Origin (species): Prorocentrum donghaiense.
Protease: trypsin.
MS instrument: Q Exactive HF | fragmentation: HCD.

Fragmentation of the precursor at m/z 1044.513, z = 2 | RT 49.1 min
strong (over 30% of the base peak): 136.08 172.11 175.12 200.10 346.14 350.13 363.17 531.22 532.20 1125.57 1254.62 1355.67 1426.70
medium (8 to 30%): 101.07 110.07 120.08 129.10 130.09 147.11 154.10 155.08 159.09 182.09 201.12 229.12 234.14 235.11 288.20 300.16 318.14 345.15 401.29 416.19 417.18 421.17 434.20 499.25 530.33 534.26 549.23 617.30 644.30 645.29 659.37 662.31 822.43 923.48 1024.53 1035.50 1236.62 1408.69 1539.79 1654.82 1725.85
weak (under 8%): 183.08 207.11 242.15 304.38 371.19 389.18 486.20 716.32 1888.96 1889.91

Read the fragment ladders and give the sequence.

For the precursor at m/z 1044.513 in charge state 2+, the neutral mass is 2087.011 Da.

From a start of water plus a proton (19.018), the y ions read from the C-terminal end:
y1 175.12: +156.10 = R
y2 288.20: +113.08 = L/I
y3 401.29: +113.09 = L/I
y4 530.33: +129.04 = E
y5 659.37: +129.04 = E
y6 822.43: +163.06 = Y
y7 923.48: +101.05 = T
y8 1024.53: +101.05 = T
y9 1125.57: +101.04 = T
y10 1254.62: +129.05 = E
y11 1355.67: +101.05 = T
y12 1426.70: +71.03 = A
y13 1539.79: +113.09 = L/I
y14 1654.82: +115.03 = D
y15 1725.85: +71.03 = A
Last y -> MH+ (whole peptide): 362.17 = a stretch that the mass alone does not identify

We read the b series from the N-terminus, starting from a proton (1.007):
b2 200.10: +199.09 = a gap that fits A + Q (order open)
b3 363.17: +163.07 = Y
b4 434.20: +71.03 = A
b5 549.23: +115.03 = D
b6 662.31: +113.08 = L/I

Sequence with mass gaps: [199.09 Da]YADLATETTTYEELLR. L = Leu or Ile.

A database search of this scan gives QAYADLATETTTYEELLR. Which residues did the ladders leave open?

QA accounts for the 199.09 gap (calc. 199.096).
Its calculated mass is 2087.006 Da, and the precursor gives 2087.011.

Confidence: 99%
Annotation: 175.12 y1; 288.20 y2; 401.29 y3; 530.33 y4; 659.37 y5; 822.43 y6; 923.48 y7; 1024.53 y8; 1125.57 y9; 1254.62 y10; 1355.67 y11; 1426.70 y12; 1539.79 y13; 1654.82 y14; 1725.85 y15; 200.10 b2; 363.17 b3; 434.20 b4; 549.23 b5; 662.31 b6; 1236.62 y10-H2O; 1408.69 y12-H2O; 182.09 b2-H2O; 183.08 b2-NH3; 345.15 b3-H2O; 346.14 b3-NH3; 416.19 b4-H2O; 417.18 b4-NH3; 531.22 b5-H2O; 532.20 b5-NH3; 644.30 b6-H2O; 645.29 b6-NH3; 716.32 b7-NH3; 101.07 a1; 172.11 a2; 1035.50 precursor-H2O²⁺; 201.12 int(DL-CO); 207.11 int(AY-CO); 229.12 int(DL); 235.11 int(AY); 300.16 int(ADL); 350.13 int(YAD); 371.19 int(ADLA); 421.17 int(AYAD); 136.08 Imm-Y